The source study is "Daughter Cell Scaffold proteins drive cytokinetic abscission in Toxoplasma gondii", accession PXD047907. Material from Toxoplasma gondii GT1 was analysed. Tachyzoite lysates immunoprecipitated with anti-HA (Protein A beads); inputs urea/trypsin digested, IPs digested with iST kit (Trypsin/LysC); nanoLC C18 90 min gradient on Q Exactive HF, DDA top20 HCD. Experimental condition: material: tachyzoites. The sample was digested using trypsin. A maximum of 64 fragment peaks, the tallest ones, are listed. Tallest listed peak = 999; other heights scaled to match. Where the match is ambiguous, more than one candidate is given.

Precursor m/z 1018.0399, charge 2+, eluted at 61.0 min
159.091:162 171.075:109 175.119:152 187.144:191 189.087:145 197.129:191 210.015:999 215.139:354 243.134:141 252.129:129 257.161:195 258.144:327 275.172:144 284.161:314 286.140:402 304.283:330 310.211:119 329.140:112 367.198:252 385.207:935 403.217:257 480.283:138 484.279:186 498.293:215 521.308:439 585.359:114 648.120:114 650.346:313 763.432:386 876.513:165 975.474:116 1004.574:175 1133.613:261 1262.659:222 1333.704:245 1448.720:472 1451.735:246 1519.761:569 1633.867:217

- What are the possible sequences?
  STLTLADAEEQILEFVQK
Match probability: 99%
Competing matches: none

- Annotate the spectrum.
  171.075 is b2-18, 187.144 is internal TL-28, 189.087 is b2, 197.129 is internal TL-18, 215.139 is internal TL, 243.134 is internal LE, 257.161 is y2-18, 258.144 is y2-17, 275.172 is y2, 284.161 is b3-18, 385.207 is b4-18, 403.217 is b4, 498.293 is b5-18, 521.308 is y4, 650.346 is y5, 763.432 is y6, 876.513 is y7, 1004.574 is y8, 1133.613 is y9, 1262.659 is y10, 1333.704 is y11, 1448.720 is y12, 1519.761 is y13

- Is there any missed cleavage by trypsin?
  Count: 0.

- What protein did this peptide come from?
  Small nuclease (TGGT1_310060, S7W7Y6), residues 262 to 279.